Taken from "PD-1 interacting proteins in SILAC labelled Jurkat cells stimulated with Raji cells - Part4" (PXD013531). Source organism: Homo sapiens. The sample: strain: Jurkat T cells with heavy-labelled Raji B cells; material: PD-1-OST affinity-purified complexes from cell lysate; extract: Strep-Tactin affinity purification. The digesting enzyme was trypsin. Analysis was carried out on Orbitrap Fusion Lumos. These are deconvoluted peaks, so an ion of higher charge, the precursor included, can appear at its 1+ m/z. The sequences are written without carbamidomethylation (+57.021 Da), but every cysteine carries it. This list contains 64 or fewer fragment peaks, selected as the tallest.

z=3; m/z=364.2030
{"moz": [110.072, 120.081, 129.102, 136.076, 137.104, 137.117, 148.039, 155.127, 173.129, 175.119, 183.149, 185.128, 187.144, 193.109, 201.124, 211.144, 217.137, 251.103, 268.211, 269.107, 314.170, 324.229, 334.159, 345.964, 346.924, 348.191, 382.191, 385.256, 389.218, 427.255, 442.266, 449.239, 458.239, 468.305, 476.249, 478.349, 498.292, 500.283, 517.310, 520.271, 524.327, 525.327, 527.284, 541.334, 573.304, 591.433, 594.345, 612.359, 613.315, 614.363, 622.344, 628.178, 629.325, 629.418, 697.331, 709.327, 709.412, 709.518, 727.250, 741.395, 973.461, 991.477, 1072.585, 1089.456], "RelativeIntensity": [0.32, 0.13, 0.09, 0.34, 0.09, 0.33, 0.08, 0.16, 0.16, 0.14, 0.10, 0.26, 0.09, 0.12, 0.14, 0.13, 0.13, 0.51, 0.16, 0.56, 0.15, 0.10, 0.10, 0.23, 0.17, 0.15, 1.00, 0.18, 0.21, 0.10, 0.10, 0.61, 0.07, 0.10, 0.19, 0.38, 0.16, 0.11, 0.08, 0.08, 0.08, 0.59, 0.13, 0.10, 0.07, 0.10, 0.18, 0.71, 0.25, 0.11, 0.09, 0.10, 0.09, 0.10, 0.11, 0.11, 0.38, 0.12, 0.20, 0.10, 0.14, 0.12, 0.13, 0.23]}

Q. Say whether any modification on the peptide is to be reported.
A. Yes. To report: a heavy SILAC label on R8 and a heavy SILAC label on K9.

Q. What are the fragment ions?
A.
ion	m/z
Imm-H	110.072
Imm-F	120.081
y1-H2O+	137.117
y1+	155.127
b2+	269.107
b3+	382.191
internal-SGFR[+10.0083]	458.239
y3+	468.305
y4+	525.327
y5-H2O+	594.345
y5+	612.359
y6+	709.412

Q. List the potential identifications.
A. HMLPSGFR[+10.0083]K[+8.0142]
Match confidence: 0.99

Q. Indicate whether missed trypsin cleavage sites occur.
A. None.

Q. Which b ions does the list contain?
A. b2 and b3.